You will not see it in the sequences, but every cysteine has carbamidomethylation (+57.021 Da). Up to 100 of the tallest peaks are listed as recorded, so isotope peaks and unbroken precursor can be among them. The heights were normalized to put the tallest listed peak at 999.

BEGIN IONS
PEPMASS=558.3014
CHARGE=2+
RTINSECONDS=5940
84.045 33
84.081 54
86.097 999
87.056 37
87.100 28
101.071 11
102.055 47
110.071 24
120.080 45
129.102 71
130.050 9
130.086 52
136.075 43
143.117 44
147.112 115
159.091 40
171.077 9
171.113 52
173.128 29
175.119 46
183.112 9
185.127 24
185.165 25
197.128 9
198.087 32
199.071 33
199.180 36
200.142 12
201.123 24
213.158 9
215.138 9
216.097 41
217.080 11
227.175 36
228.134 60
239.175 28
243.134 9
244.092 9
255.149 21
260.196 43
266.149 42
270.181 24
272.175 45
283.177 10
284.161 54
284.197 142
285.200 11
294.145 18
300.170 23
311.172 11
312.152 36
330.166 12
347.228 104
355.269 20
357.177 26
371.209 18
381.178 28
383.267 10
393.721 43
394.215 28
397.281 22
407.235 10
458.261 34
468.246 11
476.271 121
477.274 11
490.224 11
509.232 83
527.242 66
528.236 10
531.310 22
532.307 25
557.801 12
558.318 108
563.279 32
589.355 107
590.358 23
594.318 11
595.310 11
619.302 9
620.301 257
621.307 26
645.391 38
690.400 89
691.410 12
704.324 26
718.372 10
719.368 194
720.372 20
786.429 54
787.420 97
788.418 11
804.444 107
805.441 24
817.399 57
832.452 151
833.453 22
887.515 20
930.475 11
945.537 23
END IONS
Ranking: {"[-17.0265]-QSINTIESLK": 0.99}
Modifications: cyclisation to pyroglutamate on the N-terminus; Formula: C48H82N12O18; Mass error: +1.1 ppm; Share of listed intensity explained: 58%; Backbone bonds with an ion: 8 of 9; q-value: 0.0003; Protein match: Exocyst complex component 3 (Exoc3, Q6KAR6); Protein positions: 98-107; Precursor neutral mass: 1114.588 Da
What each peak is: 84.05 -> a1; 84.08 -> imm(K-NH3); 86.10 -> imm(L/I); 87.06 -> imm(N); 87.10 -> imm(L/I) iso1; 101.07 -> imm(Q); 102.06 -> imm(E); 129.10 -> y1-H2O; 130.09 -> y1-NH3; 147.11 -> y1; 171.08 -> a2; 173.13 -> int(SI-CO); 183.11 -> int(SI-H2O); 197.13 -> int(TI-H2O); 198.09 -> int(NT-H2O); 199.07 -> b2; 201.12 -> int(SI); 215.14 -> int(TI); 216.10 -> int(NT); 217.08 -> int(ES); 228.13 -> int(IN); 243.13 -> int(IE); 260.20 -> y2; 284.16 -> a3; 294.15 -> b3-H2O; 312.15 -> b3; 330.17 -> int(IES); 347.23 -> y3; 393.72 -> y7-H2O 2+; 394.22 -> y7-NH3 2+; 458.26 -> y4-H2O; 476.27 -> y4; 477.27 -> y4 iso1; 509.23 -> b5-H2O; 527.24 -> b5; 589.36 -> y5; 590.36 -> y5 iso1; 690.40 -> y6; 691.41 -> y6 iso1; 786.43 -> y7-H2O; 787.42 -> y7-NH3; 788.42 -> y7-NH3 iso1; 804.44 -> y7; 805.44 -> y7 iso1

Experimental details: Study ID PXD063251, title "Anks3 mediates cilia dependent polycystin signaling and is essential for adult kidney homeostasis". The origin of the sample is Mus musculus. Experimental condition: strain: Pkd1 flox/flox; Pax8rtTA; TetOCre; material: primary kidney cell culture; extract: anti-Anks3 immunoprecipitate, 75 kDa gel band. The proteins underwent trypsin digestion. Data were collected on Q Exactive Plus.